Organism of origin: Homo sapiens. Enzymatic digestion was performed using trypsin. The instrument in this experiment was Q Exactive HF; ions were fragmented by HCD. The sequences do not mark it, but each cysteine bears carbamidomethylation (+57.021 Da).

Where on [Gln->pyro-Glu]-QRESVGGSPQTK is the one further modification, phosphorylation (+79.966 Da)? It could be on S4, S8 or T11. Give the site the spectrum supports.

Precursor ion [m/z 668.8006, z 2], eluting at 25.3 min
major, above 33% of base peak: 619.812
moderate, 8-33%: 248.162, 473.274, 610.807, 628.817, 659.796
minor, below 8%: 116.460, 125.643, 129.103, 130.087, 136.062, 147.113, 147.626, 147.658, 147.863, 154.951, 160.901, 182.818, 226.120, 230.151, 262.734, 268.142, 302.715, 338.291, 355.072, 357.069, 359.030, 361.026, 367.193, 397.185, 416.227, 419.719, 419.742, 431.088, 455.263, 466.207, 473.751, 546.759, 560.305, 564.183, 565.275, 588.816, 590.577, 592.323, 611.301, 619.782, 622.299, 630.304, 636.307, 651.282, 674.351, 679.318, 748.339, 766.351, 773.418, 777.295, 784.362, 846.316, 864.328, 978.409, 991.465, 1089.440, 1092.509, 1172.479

It is S4, and not S8, that fits y(7) at 674.351, y(8) at 773.418 and b(7) at 777.295. Checked against y(2) at 248.162, y(4) at 473.274 and y(7) at 674.351: S4 fits, no fit for T11. The modification is assigned to S4: [Gln->pyro-Glu]-QRES[Phospho]VGGSPQTK.

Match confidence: 99%
Peaks accounted for:
129.103 y(1)-H2O
130.087 y(1)-NH3
147.113 y(1)
226.120 int PQ
230.151 y(2)-H2O
248.162 y(2)
268.142 b(2)
397.185 b(3)
455.263 y(4)-H2O
466.207 b(4)-H3PO4
473.274 y(4)
546.759 b(11)-H3PO4^2
560.305 y(5)
564.183 b(4)
565.275 b(5)-H3PO4
619.812 precursor-H3PO4^2
622.299 b(6)-H3PO4
659.796 precursor-H2O^2
674.351 y(7)
679.318 b(7)-H3PO4
766.351 b(8)-H3PO4
773.418 y(8)
777.295 b(7)
846.316 b(8)-H2O
864.328 b(8)
991.465 b(10)-H3PO4
1089.440 b(10)
1092.509 b(11)-H3PO4
1172.479 b(11)-H2O